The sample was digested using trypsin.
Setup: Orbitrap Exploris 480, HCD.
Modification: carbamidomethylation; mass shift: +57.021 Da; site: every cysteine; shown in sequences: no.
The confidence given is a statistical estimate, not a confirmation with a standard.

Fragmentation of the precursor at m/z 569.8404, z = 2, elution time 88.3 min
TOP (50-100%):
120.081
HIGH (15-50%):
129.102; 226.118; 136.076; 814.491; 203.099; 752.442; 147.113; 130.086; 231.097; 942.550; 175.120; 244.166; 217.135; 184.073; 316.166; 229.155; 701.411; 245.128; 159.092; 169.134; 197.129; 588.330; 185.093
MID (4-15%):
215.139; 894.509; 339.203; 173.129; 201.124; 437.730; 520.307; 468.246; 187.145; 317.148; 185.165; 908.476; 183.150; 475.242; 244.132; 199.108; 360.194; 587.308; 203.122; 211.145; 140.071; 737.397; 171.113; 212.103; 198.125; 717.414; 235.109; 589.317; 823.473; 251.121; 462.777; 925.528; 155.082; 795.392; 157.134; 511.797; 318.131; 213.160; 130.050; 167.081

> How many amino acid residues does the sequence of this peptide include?
The peptide is 9 residues long.

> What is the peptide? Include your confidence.
VPQLLLNWR - 99%

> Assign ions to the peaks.
imm W (159.092) | a_2 (169.134) | y_1 (175.120) | b_2 (197.129) | y_3 (475.242) | y_8-17^2 (511.797) | y_8^2 (520.307) | y_4 (588.330) | y_5 (701.411) | y_6 (814.491) | y_7-17 (925.528) | y_7 (942.550)

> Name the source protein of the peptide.
Vacuolar membrane transporter for cationic amino acids (RTC2, A0ABP0ARE8, Sporothrix eucalyptigena), residues 268 to 276; it is shared, with other genes numbering 1.